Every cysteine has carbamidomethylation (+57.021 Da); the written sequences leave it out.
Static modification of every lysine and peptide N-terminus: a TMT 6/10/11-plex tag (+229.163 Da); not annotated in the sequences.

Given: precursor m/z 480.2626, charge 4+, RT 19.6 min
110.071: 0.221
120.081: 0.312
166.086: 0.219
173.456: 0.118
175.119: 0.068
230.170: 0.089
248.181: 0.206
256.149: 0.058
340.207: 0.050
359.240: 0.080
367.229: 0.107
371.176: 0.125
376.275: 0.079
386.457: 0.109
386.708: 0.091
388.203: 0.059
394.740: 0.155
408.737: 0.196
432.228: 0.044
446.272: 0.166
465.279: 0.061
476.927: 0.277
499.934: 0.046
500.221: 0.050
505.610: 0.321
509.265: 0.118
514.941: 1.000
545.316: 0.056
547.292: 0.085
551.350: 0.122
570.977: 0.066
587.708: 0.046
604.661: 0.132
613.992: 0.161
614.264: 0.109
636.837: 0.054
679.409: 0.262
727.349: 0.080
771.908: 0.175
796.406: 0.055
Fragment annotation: {"H immonium": 110.071, "F immonium": 120.081, "y1+": 166.086, "whole tag": 230.170, "b4++": 340.207, "b1+": 367.229, "b5++": 408.737, "b6++": 465.279, "b10+++": 476.927, "internal NNDR": 500.221, "b11+++": 514.941, "b12+++": 547.292, "b3+": 551.350, "b9++": 636.837, "b4+": 679.409, "b11++": 771.908}
Putative peptide: HLAQHLNNDRNPLF [confident]
Precursor mass error: +2.1 ppm; Intensity explained: 56%; Backbone bonds with an ion: 10 of 13; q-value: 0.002; Precursor neutral mass: 1917.021 Da; Specificity: one end was not made by the enzyme

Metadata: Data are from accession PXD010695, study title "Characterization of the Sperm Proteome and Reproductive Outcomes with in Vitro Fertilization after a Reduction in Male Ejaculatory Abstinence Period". Organism(s): Homo sapiens. The digestion used trypsin. The instrument was Orbitrap Fusion, and the fragmentation method was HCD.